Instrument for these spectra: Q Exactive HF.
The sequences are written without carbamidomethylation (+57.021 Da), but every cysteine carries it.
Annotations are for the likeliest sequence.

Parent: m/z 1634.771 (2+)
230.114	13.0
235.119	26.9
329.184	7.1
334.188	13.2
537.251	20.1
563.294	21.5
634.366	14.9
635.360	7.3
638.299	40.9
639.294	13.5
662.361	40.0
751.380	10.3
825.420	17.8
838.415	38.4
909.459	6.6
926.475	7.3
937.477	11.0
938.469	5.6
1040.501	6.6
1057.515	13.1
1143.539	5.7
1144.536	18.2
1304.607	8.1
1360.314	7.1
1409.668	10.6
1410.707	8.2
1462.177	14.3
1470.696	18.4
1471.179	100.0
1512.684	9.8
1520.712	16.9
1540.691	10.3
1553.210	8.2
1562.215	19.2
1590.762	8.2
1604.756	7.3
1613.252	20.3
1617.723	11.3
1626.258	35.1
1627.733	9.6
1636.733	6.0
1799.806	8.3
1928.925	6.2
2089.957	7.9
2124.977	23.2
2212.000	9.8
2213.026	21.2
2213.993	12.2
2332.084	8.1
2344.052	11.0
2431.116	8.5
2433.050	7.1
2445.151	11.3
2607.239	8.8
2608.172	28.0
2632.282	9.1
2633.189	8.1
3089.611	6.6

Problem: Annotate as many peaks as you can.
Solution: 537.251 = y4 | 638.299 = y5 +T | 751.380 = y6 +I | 838.415 = y7 +S | 937.477 = y8 +V | 1409.668 = y12 | 1540.691 = y13 +M | 2124.977 = y18 | 2212.000 = y19 +S | 230.114 = b2 +TQ | 329.184 = b3 +V | 563.294 = b5 +PH | 662.361 = b6 +V | 825.420 = b7 +Y | 926.475 = b8 +T | 1057.515 = b9 +M | 1144.536 = b10 +S | 2332.084 = b20 | 2431.116 = b21 +V | 1462.177 = y25-NH3^2+ | 909.459 = b8-NH3 | 1040.501 = b9-NH3 | 1553.210 = b27-NH3^2+ | 634.366 = a6 | 1626.258 = prec-NH3^2+ | 235.119 = internal PH | 334.188 = internal VPH | 635.360 = a6 13C | 639.294 = y5 13C | 938.469 = y8 13C | 2213.026 = y19 13C | 2213.993 = y19 13C2

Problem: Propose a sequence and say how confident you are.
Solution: TQVPHVYTMSPTKEEMTQNEVSITCMVK
P(correct): 0.99

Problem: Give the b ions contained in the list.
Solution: b2, b3, b5, b6, b7, b8, b9, b10, b20 and b21.

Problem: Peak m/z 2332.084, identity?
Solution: That's b20 at m/z 2332.084, in other words the first 20 residues (TQVPHVYTMSPTKEEMTQNE), charge 1+.

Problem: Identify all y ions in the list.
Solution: y4, y5, y6, y7, y8, y12, y13, y18 and y19.